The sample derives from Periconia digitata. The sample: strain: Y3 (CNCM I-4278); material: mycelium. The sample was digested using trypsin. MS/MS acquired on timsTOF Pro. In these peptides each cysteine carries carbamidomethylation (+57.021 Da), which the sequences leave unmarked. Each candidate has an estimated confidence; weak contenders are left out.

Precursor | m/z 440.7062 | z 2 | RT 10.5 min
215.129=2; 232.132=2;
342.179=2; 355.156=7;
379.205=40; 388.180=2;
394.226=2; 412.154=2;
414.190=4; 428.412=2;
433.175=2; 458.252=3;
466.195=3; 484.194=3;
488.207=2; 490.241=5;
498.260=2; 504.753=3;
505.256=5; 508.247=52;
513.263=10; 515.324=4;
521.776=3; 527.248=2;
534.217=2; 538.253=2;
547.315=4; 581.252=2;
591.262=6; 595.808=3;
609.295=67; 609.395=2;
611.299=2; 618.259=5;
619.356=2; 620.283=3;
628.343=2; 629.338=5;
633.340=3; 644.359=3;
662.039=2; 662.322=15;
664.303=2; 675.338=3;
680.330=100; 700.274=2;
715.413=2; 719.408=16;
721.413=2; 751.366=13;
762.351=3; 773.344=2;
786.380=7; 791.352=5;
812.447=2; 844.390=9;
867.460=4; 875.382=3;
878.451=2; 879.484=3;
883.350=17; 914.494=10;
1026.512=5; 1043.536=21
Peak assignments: y3 (379.205) | y4 (508.247) | y5 (609.295) | y6 (680.330) | y7 (751.366) | y4-H2O (490.241) | y6-H2O (662.322) | b4-H2O (355.156)
Putative peptide: EAATEFGR
How sure: 99%
Not ruled out: nothing close
Share of listed intensity explained: 57%
Bonds covered: 5 of 7
Protein match: K Homology domain-containing protein (PDIGIT_LOCUS5230, A0A9W4XKT4)
Protein's organism: Periconia digitata
Order not shown by the fragments: F6-R8